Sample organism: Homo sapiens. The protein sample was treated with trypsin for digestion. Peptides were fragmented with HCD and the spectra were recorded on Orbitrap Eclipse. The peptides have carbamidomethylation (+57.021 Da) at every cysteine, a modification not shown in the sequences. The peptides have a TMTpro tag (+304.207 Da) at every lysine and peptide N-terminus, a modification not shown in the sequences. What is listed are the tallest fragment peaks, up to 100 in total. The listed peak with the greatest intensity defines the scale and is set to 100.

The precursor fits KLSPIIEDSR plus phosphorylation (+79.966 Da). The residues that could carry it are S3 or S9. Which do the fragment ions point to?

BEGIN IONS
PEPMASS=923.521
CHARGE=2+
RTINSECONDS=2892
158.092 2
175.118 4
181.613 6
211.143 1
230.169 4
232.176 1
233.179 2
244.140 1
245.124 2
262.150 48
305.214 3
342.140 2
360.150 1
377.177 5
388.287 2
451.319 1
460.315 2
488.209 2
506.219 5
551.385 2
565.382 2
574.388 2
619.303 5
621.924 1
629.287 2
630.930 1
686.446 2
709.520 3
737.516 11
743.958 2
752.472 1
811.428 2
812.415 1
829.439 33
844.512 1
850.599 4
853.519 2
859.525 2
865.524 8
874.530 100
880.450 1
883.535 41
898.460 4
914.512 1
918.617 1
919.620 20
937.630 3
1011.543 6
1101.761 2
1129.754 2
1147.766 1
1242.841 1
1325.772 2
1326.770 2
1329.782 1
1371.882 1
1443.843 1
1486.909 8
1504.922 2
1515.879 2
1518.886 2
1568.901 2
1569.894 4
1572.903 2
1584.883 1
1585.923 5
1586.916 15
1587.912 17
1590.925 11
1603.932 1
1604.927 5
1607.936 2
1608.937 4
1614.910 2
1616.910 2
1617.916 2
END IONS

The site that agrees with y2 at 262.150, y4 at 506.219 and y7 at 829.439 is S3 and not S9. Result: site S3, KLS[Phospho]PIIEDSR.

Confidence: high
Annotation: 158.092: y1-NH3, 175.118: y1, 211.143: internal-PI, 244.140: y2-H2O, 245.124: y2-NH3, 262.150: y2, 305.214: tag ion, 360.150: y3-NH3, 377.177: y3, 488.209: y4-H2O, 506.219: y4, 565.382: b5-H3PO4^2, 619.303: y5, 621.924: b6-H3PO4^2, 686.446: b7-H3PO4^2, 709.520: a1, 737.516: b1, 743.958: b8-H3PO4^2, 811.428: y7-H2O, 812.415: y7-NH3, 829.439: y7, 850.599: b2, 874.530: precursor-H3PO4^2, 898.460: y8-H3PO4, 914.512: precursor-H2O^2, 919.620: b3-H3PO4, 1011.543: y9-H3PO4, 1129.754: b5-H3PO4, 1242.841: b6-H3PO4, 1371.882: b7-H3PO4, 1486.909: b8-H3PO4, 1584.883: b8